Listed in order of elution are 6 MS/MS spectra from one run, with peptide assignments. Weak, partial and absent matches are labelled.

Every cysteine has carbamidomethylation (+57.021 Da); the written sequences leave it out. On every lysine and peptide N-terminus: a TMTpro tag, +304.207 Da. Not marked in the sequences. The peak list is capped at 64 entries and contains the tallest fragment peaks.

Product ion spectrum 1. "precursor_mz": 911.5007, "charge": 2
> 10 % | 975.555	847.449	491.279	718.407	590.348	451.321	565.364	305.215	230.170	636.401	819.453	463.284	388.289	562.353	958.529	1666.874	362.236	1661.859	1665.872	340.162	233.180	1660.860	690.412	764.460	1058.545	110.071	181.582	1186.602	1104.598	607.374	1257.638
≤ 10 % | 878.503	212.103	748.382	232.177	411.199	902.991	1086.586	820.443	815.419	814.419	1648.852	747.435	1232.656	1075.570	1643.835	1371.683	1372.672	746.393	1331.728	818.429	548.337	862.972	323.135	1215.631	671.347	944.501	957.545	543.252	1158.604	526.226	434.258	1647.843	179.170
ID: GEVQEPNQANK
Conf.: 99%
Assigned peaks:
* 212.10 = int(PN)
* 305.22 = cleaved tag
* 340.16 = int(PNQ)
* 362.24 = b1
* 411.20 = int(PNQA)
* 451.32 = y1
* 463.28 = a2
* 491.28 = b2
* 548.34 = y2-NH3
* 562.35 = a3
* 565.36 = y2
* 590.35 = b3
* 636.40 = y3
* 690.41 = a4
* 718.41 = b4
* 747.44 = y4-NH3
* 764.46 = y4
* 819.45 = a5
* 847.45 = b5
* 878.50 = y5
* 902.99 = precursor-NH3^2
* 944.50 = b6
* 958.53 = y6-NH3
* 975.56 = y6
* 1058.55 = b7
* 1086.59 = y7-H2O
* 1104.60 = y7
* 1158.60 = a8
* 1186.60 = b8
* 1215.63 = y8-NH3
* 1232.66 = y8
* 1257.64 = b9
* 1331.73 = y9
* 1371.68 = b10

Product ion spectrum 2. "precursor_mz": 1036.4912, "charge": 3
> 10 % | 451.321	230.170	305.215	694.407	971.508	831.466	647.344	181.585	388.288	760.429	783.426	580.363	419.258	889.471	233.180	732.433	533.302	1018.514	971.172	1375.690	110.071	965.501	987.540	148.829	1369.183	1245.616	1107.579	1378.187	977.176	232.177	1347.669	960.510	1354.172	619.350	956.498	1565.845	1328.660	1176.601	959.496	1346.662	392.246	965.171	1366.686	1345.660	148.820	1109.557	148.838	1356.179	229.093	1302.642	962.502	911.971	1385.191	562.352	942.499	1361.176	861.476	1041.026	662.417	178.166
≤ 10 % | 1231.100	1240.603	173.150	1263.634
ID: NNNIEEKDT[+79.9663]SS[+79.9663]FEHNEK
Conf.: 75%
Other contenders: NNNIEEKDTS[+79.9663]S[+79.9663]FEHNEK (confidence 20%); NNNIEEKDT[+79.9663]S[+79.9663]SFEHNEK (confidence 5%)
Localization is not certain.
Assigned peaks (top candidate):
* 110.07 = H immonium
* 229.09 = int(NN)
* 305.22 = cleaved tag
* 419.26 = b1
* 451.32 = y1
* 533.30 = b2
* 562.35 = y2-H2O
* 580.36 = y2
* 619.35 = a3
* 647.34 = b3
* 694.41 = y3
* 732.43 = a4
* 760.43 = b4
* 783.43 = b8^2
* 831.47 = y4
* 861.48 = a5
* 889.47 = b5
* 942.50 = y5-H2O
* 960.51 = y5
* 1018.51 = b6
* 1107.58 = y6
* 1176.60 = y7-H3PO4
* 1263.63 = y8-H3PO4
* 1565.85 = b8

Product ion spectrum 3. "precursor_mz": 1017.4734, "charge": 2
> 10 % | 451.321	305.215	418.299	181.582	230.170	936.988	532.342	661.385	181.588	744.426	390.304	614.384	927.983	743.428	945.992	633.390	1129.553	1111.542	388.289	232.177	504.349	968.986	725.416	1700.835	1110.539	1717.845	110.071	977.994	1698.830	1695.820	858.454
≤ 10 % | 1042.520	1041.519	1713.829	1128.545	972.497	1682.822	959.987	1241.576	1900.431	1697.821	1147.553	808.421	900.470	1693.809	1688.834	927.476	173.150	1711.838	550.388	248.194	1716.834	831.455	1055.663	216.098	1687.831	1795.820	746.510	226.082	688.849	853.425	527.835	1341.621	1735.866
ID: LNEM[+15.9949]SS[+79.9663]NDEYK
Conf.: 70%
Other contenders: LNEM[+15.9949]S[+79.9663]SNDEYK (confidence 30%)
Localization is not certain.
Assigned peaks (top candidate):
* 305.22 = cleaved tag
* 390.30 = a1
* 418.30 = b1
* 451.32 = y1
* 504.35 = a2
* 532.34 = b2
* 614.38 = y2
* 633.39 = a3
* 661.39 = b3
* 725.42 = y3-H2O
* 743.43 = y3
* 744.43 = b4-CH4SO
* 808.42 = b4
* 831.46 = b5-CH4SO
* 858.45 = y4
* 972.50 = y5
* 1041.52 = y6-H3PO4
* 1042.52 = y6-H3PO4 13C
* 1128.55 = y7-H3PO4

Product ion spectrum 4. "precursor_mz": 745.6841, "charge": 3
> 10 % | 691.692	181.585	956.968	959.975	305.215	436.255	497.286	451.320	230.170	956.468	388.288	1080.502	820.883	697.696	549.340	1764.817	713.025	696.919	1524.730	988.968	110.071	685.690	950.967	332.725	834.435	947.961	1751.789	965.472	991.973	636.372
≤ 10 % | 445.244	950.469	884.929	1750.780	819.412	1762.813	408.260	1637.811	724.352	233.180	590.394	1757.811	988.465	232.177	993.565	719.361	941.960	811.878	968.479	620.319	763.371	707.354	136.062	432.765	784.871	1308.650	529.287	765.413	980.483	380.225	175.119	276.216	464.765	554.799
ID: MLSES[+79.9663]MDESSM[+15.9949]RK
Conf.: 99%
Assigned peaks:
* 305.22 = cleaved tag
* 408.26 = a1
* 432.77 = y5-CH4SO^2
* 436.26 = b1
* 451.32 = y1
* 464.77 = y5^2
* 497.29 = y6-CH4SO^2
* 529.29 = y6^2
* 549.34 = b2
* 590.39 = y2-NH3
* 636.37 = b3
* 713.03 = precursor-H3PO4^3
* 724.35 = precursor-CH4SO^3
* 765.41 = b4
* 834.44 = b5-H3PO4
* 965.47 = b6-H3PO4
* 993.57 = y6-CH4SO
* 1080.50 = b7-H3PO4

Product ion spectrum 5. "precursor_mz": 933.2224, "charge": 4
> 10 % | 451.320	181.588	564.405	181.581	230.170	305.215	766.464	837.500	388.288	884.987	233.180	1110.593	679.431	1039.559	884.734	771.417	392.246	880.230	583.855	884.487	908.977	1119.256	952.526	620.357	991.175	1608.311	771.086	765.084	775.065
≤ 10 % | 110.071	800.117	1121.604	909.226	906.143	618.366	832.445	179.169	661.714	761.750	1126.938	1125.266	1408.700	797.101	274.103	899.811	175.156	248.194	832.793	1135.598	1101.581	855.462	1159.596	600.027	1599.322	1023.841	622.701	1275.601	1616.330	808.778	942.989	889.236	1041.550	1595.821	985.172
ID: SVENKS[+79.9663]EKSDNES[+79.9663]IASDASDIK
Conf.: 60%
Other contenders: SVENKS[+79.9663]EKS[+79.9663]DNESIASDASDIK (confidence 25%); SVENKSEKS[+79.9663]DNES[+79.9663]IASDASDIK (confidence 15%)
Localization is not certain.
Assigned peaks (top candidate):
* 274.10 = int(ASD)
* 305.22 = cleaved tag
* 392.25 = b1
* 451.32 = y1
* 564.41 = y2
* 583.86 = b5^2
* 618.37 = b6-H3PO4^2
* 620.36 = b3
* 679.43 = y3
* 766.46 = y4
* 837.50 = y5
* 952.53 = y6
* 1039.56 = y7
* 1110.59 = y8
* 1121.60 = b12-H3PO4^2

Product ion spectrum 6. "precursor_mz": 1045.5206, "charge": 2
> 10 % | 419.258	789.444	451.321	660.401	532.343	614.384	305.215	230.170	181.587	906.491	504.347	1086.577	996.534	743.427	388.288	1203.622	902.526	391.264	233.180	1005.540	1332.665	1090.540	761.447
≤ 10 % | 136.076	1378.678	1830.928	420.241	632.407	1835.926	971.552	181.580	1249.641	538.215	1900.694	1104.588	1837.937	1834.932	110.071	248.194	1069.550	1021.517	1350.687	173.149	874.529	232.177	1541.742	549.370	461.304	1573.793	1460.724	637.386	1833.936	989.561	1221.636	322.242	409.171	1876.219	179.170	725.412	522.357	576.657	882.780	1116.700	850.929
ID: NIQEIS[+79.9663]DYEYK
Conf.: 99%
Assigned peaks:
* 136.08 = Y immonium
* 305.22 = cleaved tag
* 391.26 = a1
* 419.26 = b1
* 451.32 = y1
* 504.35 = a2
* 532.34 = b2
* 614.38 = y2
* 632.41 = a3
* 660.40 = b3
* 725.41 = y3-H2O
* 743.43 = y3
* 761.45 = a4
* 789.44 = b4
* 874.53 = a5
* 902.53 = b5
* 906.49 = y4
* 971.55 = b6-H3PO4
* 996.53 = precursor-H3PO4^2
* 1021.52 = y5
* 1086.58 = b7-H3PO4
* 1090.54 = y6-H3PO4
* 1203.62 = y7-H3PO4
* 1249.64 = b8-H3PO4
* 1332.67 = y8-H3PO4
* 1378.68 = b9-H3PO4
* 1460.72 = y9-H3PO4
* 1541.74 = b10-H3PO4

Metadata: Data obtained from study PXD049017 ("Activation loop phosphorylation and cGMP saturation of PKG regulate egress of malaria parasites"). Organism(s): Plasmodium falciparum 3D7. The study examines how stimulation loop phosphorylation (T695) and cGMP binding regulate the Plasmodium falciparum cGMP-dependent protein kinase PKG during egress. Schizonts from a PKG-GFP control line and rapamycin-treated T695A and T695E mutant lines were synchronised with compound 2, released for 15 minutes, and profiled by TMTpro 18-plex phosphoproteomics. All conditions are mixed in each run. Cleavage enzyme: trypsin. Data were collected with HCD fragmentation on Orbitrap Eclipse.